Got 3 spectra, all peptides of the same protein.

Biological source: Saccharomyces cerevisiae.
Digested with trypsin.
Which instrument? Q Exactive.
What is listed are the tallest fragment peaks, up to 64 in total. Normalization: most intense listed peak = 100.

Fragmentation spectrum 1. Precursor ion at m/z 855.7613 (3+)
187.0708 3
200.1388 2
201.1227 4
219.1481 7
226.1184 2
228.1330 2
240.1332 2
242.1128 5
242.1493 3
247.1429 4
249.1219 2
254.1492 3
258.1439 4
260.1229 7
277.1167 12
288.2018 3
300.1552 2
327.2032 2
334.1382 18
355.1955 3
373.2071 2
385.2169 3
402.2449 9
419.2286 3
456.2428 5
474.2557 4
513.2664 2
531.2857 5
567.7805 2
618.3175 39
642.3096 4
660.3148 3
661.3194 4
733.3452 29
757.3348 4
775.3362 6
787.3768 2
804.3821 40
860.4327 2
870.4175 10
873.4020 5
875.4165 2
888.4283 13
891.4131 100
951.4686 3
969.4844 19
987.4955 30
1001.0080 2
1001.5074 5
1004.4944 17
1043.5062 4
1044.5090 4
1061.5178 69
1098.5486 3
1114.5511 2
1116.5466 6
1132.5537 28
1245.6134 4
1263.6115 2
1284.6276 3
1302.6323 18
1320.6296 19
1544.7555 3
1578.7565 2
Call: TGTLTGEDLVFEGLAGISADSENIR, 99%
What each peak is:
187.0708  int(GE)
200.1388  int(NI-CO)
201.1227  int(IS)
219.1481  int(VF-CO)
228.1330  int(NI)
240.1332  int(GIS-H2O)
242.1128  b3-H2O
242.1493  int(GLA)
247.1429  int(VF)
249.1219  int(FE-CO)
258.1439  int(GIS)
260.1229  b3
277.1167  int(FE)
288.2018  y2
300.1552  int(EGL)
334.1382  int(FEG)
355.1955  b4-H2O
373.2071  b4
385.2169  y3-NH3
402.2449  y3
456.2428  b5-H2O
474.2557  b5
513.2664  b6-H2O
618.3175  y5
642.3096  b7-H2O
660.3148  b7
733.3452  y6
757.3348  b8-H2O
775.3362  b8
804.3821  y7
860.4327  a9
870.4175  b9-H2O
873.4020  y8-H2O
888.4283  b9
891.4131  y8
969.4844  b10-H2O
987.4955  b10
1004.4944  y9
1043.5062  y10-H2O
1044.5090  y10-H2O 13C
1061.5178  y10
1114.5511  y11-H2O
1116.5466  b11-H2O
1132.5537  y11
1263.6115  b12
1320.6296  b13
1578.7565  y15

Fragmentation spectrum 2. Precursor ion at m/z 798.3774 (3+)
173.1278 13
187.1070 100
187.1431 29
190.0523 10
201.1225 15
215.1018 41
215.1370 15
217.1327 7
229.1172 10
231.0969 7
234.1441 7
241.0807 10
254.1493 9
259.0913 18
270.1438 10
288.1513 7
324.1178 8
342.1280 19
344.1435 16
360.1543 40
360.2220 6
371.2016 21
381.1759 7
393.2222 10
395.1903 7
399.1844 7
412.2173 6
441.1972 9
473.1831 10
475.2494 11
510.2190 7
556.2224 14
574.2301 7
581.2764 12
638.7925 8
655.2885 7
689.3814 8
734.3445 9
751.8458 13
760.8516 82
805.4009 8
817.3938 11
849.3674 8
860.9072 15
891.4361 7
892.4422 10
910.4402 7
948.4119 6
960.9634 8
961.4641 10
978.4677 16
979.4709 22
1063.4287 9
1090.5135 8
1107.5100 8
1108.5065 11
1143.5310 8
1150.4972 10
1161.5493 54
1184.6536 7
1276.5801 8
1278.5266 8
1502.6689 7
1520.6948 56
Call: DVEETVSIPFDPSKDTFDHSK, 99%
What each peak is:
173.1278  int(TV-CO)
187.1070  a2
201.1225  int(TV)
215.1018  b2
229.1172  int(VE)
231.0969  int(ET)
234.1441  y2
241.0807  int(EE-H2O)
259.0913  int(EE)
344.1435  b3
360.1543  int(PFD)
371.2016  y3
473.1831  b4
556.2224  b5-H2O
574.2301  b5
581.2764  y10²⁺
638.7925  y11²⁺
655.2885  b6-H2O
734.3445  y6
751.8458  y13-H2O²⁺
760.8516  y13²⁺
817.3938  y14²⁺
849.3674  y7
860.9072  y15²⁺
910.4402  y16²⁺
960.9634  y17²⁺
961.4641  y17²⁺ 13C
1143.5310  y10-H2O
1161.5493  y10
1276.5801  y11
1502.6689  y13-H2O
1520.6948  y13

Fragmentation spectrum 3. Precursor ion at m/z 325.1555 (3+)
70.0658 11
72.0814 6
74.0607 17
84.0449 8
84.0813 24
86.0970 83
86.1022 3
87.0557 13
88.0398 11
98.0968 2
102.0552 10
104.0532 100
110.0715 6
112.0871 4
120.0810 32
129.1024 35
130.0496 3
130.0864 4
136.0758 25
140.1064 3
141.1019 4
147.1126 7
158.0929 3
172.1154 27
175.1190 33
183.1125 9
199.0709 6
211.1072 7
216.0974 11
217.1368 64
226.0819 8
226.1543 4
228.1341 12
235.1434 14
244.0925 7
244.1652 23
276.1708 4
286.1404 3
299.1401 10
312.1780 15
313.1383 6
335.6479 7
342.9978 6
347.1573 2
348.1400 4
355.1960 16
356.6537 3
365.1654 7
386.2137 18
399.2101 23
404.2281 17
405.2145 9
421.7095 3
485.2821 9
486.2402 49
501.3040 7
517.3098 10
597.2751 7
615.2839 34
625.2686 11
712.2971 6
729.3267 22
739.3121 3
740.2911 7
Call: MLNESSHR, 99%
What each peak is:
84.0449  immonium E-H2O
86.0970  immonium L/I
87.0557  immonium N
102.0552  immonium E
104.0532  immonium M
110.0715  immonium H
112.0871  immonium R-NH3
158.0929  y1-NH3
175.1190  y1
216.0974  int(NE-CO)
217.1368  a2
226.0819  int(NE-H2O)
228.1341  int(LN)
244.0925  int(NE)
299.1401  y5-H2O²⁺
312.1780  y2
356.6537  y6-NH3²⁺
365.1654  y6²⁺
399.2101  y3
421.7095  y7²⁺
486.2402  y4
597.2751  y5-H2O
615.2839  y5
712.2971  y6-NH3
729.3267  y6

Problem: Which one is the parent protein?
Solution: Endoplasmic reticulum transmembrane helix translocase (SPF1, P39986).

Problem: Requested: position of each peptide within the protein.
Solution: TGTLTGEDLVFEGLAGISADSENIR (489-513), MLNESSHR (685-692), DVEETVSIPFDPSKDTFDHSK (736-756).

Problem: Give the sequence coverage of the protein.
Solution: Coverage: 54 of 1215 residues, 4%.